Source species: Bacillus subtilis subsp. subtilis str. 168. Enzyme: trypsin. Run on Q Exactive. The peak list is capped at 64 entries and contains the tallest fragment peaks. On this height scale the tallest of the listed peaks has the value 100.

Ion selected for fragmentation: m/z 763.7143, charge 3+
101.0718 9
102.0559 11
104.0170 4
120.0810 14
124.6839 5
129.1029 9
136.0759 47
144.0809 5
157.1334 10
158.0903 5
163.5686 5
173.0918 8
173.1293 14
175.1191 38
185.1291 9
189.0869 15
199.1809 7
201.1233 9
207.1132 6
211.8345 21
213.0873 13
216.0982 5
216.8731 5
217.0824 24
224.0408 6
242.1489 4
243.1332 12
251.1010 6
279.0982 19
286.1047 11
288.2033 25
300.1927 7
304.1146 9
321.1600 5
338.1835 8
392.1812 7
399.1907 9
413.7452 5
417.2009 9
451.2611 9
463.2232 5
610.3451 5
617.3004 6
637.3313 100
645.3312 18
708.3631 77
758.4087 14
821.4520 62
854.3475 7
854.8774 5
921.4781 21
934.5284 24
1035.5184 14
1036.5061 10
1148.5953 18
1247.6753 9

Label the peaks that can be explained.
175.1191 [y1 +R], 338.1835 [y2 +Y], 451.2611 [y3 +L], 637.3313 [y5 +GE], 708.3631 [y6 +A], 821.4520 [y7 +I], 934.5284 [y8 +I], 279.0982 [b2 +YD], 392.1812 [b3 +L], 463.2232 [b4 +A], 854.3475 [b7 +EDF], 158.0903 [y1-17], 321.1600 [y2-17], 251.1010 [a2], 157.1334 [LA-28 internal], 173.0918 [TA internal], 173.1293 [SI-28 internal], 185.1291 [LA internal], 201.1233 [SI internal], 242.1489 [IAG internal], 243.1332 [IE internal], 102.0559 [imm(E)], 120.0810 [imm(F)], 136.0759 [imm(Y)]

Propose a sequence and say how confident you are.
YDLAEDFSIETAIIAGELYR
P(correct): 99%
Lower-ranked matches: -

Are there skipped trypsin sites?
None.